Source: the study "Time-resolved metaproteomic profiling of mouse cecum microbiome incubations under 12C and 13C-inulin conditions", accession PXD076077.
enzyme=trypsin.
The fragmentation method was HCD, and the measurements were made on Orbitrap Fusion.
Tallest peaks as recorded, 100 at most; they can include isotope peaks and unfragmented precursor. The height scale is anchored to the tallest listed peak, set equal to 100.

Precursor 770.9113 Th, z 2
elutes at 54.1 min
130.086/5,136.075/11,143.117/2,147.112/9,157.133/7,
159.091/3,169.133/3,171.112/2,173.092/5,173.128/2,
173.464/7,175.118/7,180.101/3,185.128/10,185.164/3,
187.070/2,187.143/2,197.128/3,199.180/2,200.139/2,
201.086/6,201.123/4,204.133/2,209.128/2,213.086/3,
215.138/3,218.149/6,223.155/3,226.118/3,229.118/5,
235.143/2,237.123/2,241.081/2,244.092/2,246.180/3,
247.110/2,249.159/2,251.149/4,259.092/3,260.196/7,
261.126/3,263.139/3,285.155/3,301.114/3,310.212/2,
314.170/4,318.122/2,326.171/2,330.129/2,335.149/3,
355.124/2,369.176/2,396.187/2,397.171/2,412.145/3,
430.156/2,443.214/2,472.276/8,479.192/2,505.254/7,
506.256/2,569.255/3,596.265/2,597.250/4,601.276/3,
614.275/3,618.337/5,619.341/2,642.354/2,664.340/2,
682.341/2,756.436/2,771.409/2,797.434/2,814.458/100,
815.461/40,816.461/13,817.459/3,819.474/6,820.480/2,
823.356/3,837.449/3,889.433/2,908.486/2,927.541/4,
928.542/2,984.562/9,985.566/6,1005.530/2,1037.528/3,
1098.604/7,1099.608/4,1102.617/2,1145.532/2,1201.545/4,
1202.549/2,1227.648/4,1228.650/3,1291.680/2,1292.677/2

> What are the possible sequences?
LAEENGIPVLGIC(cam)R (confidence 99%)

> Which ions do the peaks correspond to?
[(143.117, "int. GI-CO"), (157.133, "a2"), (169.133, "int. PV-CO"), (171.112, "int. GI"), (173.092, "int. AE-CO"), (175.118, "y1"), (185.128, "b2"), (197.128, "int. PV"), (201.086, "int. AE"), (241.081, "int. EE-H2O"), (244.092, "int. EN"), (259.092, "int. EE"), (285.155, "int. NGI"), (301.114, "int. ENG"), (310.212, "int. IPV"), (314.170, "b3"), (318.122, "y2-NH3"), (330.129, "int. AEE"), (335.149, "y2"), (430.156, "int. EENG"), (443.214, "b4"), (505.254, "y4"), (506.256, "y4 M+1"), (596.265, "b6-H2O"), (597.250, "b6-NH3"), (614.275, "b6"), (618.337, "y5"), (619.341, "y5 M+1"), (797.434, "y7-NH3"), (814.458, "y7"), (815.461, "y7 M+1"), (816.461, "y7 M+2"), (817.459, "y7 M+3"), (927.541, "y8"), (928.542, "y8 M+1"), (984.562, "y9"), (985.566, "y9 M+1"), (1098.604, "y10"), (1099.608, "y10 M+1"), (1227.648, "y11"), (1228.650, "y11 M+1")]

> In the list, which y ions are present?
y1, y2, y4, y5, y7, y8, y9, y10 and y11.